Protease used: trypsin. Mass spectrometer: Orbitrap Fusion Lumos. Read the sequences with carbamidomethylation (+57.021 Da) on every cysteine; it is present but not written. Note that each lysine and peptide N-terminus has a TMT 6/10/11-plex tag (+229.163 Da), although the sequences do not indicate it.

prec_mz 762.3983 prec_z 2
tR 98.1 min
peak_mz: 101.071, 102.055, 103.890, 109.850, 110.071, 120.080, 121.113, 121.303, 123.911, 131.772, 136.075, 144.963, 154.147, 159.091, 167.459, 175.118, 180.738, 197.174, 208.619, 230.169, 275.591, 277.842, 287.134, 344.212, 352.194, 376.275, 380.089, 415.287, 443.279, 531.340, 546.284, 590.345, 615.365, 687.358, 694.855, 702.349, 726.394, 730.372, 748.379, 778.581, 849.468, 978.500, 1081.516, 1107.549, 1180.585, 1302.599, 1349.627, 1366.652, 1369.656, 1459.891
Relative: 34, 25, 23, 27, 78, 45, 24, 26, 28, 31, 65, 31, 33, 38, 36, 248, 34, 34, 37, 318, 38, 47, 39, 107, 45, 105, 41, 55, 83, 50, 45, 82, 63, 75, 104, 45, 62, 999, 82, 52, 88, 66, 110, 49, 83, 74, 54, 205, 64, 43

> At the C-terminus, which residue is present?
It is arginine (R).

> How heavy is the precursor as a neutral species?
It is 1522.782 Da, since (m/z − 1.00728) × 2 gives that value.

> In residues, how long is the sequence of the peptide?
A total of 11 residues.

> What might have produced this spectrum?
NVFTSAEELER (near certain, 99%)

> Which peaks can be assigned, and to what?
immonium E	102.055
immonium F	120.080
y1	175.118
whole tag	230.169
y2-17	287.134
b1	344.212
a2	415.287
b2	443.279
y4	546.284
b3	590.345
b6	849.468
b7	978.500
y9	1081.516
b8	1107.549
y10	1180.585

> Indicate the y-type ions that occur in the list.
y1, y4, y9 and y10.

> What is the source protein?
Eva-1 homolog A, regulator of programmed cell death (EVA1A, A0ABI7XKB6), residues 194 to 204.